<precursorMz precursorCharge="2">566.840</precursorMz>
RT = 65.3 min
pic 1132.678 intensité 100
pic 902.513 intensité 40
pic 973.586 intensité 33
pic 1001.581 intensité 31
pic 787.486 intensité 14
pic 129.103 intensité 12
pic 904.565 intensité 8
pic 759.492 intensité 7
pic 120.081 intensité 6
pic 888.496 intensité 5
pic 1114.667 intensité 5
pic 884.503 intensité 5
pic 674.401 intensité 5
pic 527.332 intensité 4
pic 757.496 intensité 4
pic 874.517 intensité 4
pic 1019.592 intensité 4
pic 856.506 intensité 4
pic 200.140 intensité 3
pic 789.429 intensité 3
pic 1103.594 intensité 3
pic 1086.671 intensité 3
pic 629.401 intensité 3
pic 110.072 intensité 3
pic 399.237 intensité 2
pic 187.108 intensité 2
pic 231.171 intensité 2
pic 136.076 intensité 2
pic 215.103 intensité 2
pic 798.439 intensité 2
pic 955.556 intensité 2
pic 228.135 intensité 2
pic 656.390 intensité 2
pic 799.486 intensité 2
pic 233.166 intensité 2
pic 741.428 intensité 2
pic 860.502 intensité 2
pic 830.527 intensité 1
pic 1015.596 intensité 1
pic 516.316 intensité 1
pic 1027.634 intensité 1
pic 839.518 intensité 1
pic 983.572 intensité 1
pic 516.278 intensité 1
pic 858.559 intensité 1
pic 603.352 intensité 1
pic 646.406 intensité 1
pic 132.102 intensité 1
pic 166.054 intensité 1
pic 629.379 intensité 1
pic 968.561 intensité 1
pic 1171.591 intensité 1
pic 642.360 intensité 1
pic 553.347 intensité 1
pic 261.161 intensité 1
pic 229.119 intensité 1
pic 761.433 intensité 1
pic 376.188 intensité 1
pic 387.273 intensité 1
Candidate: REIKFLDVL (99%)
Calculated mass: 1131.6652 Da
Protein match: Microtubule-actin cross-linking factor 1, isoforms 6/7 (MACF1, O94854)
Residues: 2122-2130
Species: Homo sapiens
Observed mass: 1131.665 Da
Order not shown by the fragments: R1-I3
Interpreted peaks:
y1+ 132.102
y2+ 231.171
b3+ 399.237
b4+ 527.332
b5+ 674.401
b6+ 787.486
b7+ 902.513
b8+ 1001.581
b5-H2O+ 656.390
b7-H2O+ 884.503
b8-H2O+ 983.572
a5+ 646.406
a6+ 759.492
a7+ 874.517
a8+ 973.586
precursor+ 1132.678
internal-FLD 376.188
Imm-F 120.081

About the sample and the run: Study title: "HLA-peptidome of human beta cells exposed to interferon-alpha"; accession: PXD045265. Sample species: Homo sapiens. Immunopeptidomics of the human ECN90 beta-cell line, resting or exposed to interferon-alpha, to see how the cytokine changes the HLA class I peptide repertoire. Only interferon-alpha-treated runs are present in this subset, with biological replicates split into odd and even HPLC fractions. Sample details: strain: ECN90 beta-cell line; material: pancreatic beta cells; treatment: interferon-alpha; fraction: even HPLC fractions pool. No digest: the peptides were measured without adding a protease. Data were collected on Q Exactive HF.